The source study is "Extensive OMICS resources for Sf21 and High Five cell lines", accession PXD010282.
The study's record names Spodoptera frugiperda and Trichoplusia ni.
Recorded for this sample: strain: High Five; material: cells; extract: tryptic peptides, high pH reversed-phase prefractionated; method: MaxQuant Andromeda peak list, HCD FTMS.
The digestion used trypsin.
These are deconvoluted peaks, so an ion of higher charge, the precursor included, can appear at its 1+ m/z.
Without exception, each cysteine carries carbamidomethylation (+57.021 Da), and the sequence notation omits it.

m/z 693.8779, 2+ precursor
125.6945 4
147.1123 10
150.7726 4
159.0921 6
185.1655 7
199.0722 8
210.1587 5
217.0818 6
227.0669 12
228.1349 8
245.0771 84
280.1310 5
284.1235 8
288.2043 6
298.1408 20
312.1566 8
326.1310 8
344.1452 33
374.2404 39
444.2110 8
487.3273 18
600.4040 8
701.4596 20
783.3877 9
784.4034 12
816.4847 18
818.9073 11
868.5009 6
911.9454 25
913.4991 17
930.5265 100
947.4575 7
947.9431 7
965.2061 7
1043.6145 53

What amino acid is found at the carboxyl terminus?
It is lysine (K).

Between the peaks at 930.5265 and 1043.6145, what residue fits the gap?
Observed 113.0880, residue mass 113.0841, matched to leucine or isoleucine (L/I).

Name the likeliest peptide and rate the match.
EDVLNDTIINLK - firm

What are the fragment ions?
ion	m/z
y1 +K	147.11
y3 +NL	374.24
y4 +I	487.33
y5 +I	600.40
y6 +T	701.46
y7 +D	816.48
y8 +N	930.53
y9 +L	1043.61
b2 +ED	245.08
b3 +V	344.15
y8-17	913.50
b2-18	227.07
b3-18	326.13
a2	217.08
internal LN	228.13
internal LNDT	444.21

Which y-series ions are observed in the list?
y1, y3, y4, y5, y6, y7, y8 and y9.

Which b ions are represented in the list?
b2 and b3.

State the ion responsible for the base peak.
m/z 930.5265, ion y8, the last 8 residues (NDTIINLK), charge 1+.

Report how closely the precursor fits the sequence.
The m/z should be 693.8774 in theory, so the error is +0.7 ppm.